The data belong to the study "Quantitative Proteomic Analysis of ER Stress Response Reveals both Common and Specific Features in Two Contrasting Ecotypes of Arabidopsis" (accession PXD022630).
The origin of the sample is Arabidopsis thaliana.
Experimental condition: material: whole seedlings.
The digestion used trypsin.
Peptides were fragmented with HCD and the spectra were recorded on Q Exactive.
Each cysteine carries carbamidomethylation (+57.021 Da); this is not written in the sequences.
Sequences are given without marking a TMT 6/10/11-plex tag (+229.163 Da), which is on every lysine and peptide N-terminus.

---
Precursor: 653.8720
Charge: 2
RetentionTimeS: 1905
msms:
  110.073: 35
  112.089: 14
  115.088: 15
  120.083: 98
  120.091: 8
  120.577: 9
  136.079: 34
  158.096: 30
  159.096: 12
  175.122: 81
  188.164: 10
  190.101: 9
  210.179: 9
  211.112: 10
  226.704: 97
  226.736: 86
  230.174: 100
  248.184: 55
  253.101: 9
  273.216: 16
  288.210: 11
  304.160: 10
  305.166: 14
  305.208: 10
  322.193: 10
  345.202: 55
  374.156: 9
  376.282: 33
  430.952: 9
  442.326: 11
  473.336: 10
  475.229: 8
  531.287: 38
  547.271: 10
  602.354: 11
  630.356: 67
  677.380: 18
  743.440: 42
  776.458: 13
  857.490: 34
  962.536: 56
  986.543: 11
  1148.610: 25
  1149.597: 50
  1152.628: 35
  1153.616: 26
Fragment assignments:
m/z 112.089: immonium R-NH3
m/z 120.083: immonium F
m/z 158.096: y1-NH3
m/z 159.096: immonium W
m/z 175.122: y1
m/z 230.174: tag ion
m/z 305.166: y2-NH3
m/z 322.193: y2
m/z 345.202: b1
m/z 531.287: b2
m/z 547.271: y4-NH3
m/z 602.354: a3
m/z 630.356: b3
m/z 677.380: y5
m/z 743.440: b4
m/z 776.458: y6
m/z 857.490: b5
m/z 962.536: y7
Best candidate: DWVLNQFR (confidence 0.99)
Monoisotopic mass: 1305.7033 Da
Mass error: +20.0 ppm
Intensity explained: 51%
Neutral mass: 1305.729 Da